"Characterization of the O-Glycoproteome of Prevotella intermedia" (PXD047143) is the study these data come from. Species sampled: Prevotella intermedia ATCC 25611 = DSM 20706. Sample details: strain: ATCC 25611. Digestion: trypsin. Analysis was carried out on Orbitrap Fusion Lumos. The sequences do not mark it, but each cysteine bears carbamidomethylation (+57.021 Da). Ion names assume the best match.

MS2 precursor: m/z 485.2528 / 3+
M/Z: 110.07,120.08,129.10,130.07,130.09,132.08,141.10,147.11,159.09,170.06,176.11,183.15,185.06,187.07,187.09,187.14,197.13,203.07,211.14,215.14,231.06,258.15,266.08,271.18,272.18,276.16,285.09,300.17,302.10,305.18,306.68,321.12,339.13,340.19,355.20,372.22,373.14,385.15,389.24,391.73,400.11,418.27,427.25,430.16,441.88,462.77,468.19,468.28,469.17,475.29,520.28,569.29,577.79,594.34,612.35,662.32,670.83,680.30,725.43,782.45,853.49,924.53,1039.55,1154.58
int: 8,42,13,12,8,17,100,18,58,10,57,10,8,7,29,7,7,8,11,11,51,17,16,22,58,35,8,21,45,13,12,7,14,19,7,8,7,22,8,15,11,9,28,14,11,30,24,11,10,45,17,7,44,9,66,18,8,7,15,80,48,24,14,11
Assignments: 147.11 y1 +K, 305.18 y3 +GT, 418.27 y4 +L, 475.29 y5 +G, 612.35 y6 +H, 306.68 y6^2, 725.43 y7 +I, 782.45 y8 +G, 391.73 y8^2, 853.49 y9 +A, 427.25 y9^2, 924.53 y10 +A, 462.77 y10^2, 1039.55 y11 +D, 520.28 y11^2, 1154.58 y12 +D, 577.79 y12^2, 670.83 y13^2 +W, 300.17 b2 +LW, 129.10 y1-H2O, 130.09 y1-NH3, 594.34 y6-H2O, 662.32 y13-NH3^2, 272.18 a2, 187.07 int. DA, 203.07 int. DD-CO, 231.06 int. DD, 302.10 int. DDA, 373.14 int. DDAA, 110.07 imm. H, 159.09 imm. W
Proposed peptide: LWDDAAGIHGLGTK (99%)
Monoisotopic mass: 1452.7361 Da
Precursor error: +0.3 ppm
Intensity explained: 57%
Cleavages seen: 12 of 13
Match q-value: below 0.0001
Order not fixed by the main ion series: G12-T13